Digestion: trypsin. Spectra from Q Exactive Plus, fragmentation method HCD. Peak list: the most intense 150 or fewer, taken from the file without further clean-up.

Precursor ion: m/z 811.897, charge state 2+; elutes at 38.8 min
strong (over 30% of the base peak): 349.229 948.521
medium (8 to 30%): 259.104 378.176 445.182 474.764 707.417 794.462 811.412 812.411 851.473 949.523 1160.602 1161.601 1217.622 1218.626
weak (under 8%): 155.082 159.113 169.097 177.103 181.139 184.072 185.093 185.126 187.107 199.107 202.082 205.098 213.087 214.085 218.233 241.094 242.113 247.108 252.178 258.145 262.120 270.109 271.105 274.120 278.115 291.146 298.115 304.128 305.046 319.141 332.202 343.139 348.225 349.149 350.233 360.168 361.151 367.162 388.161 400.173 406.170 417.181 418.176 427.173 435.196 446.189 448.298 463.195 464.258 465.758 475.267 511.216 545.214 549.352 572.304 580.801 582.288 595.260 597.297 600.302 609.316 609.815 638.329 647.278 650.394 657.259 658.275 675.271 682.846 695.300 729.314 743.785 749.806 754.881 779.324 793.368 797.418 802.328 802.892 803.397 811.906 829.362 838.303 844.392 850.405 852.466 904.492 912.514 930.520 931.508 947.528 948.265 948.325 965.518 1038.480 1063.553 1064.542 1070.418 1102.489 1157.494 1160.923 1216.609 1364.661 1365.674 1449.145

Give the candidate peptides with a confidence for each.
SGGGFGPDPGSGTTVPAR(+6)
Reliability: firm
Next best: none

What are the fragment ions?
948.521 y10, 349.229 y3, 949.523 y10 M+1, 1217.622 y13, 1160.602 y12, 474.764 y10^2+, 378.176 a5, 445.182 b6-H2O, 259.104 b4, 851.473 y9, 1218.626 y13 M+1, 707.417 y7, 1161.601 y12 M+1, 270.109 int(GPD), 213.087 int(PD), 417.181 int(FGPD), 181.139 y1, 406.170 b5, 609.316 y13^2+, 802.892 p-H2O^2+, 435.196 a6, 657.259 b8-H2O, 475.267 y10^2+ M+1, 1063.553 y11, 675.271 b8, 580.801 y12^2+, 463.195 b6, 609.815 y13^2+ M+1, 650.394 y6, 465.758 y10-H2O^2+, 803.397 p-H2O^2+ M+1, 448.298 y4, 930.520 y10-H2O, 241.094 b4-H2O, 388.161 b5-H2O, 202.082 b3, 682.846 y14^2+, 549.352 y5, 242.113 int(PGS), 332.202 y3-NH3, 205.098 int(GF), 185.093 int(PD-CO), 252.178 y2, 350.233 y3 M+1, 155.082 int(GP), 177.103 int(GF-CO), 184.072 b3-H2O, 446.189 b6-H2O M+1, 319.141 int(GGGF), 367.162 int(GPDP), 262.120 int(GGF), 647.278 a8, 511.216 int(PDPGSG), 1157.494 b14-H2O, 169.097 int(PA)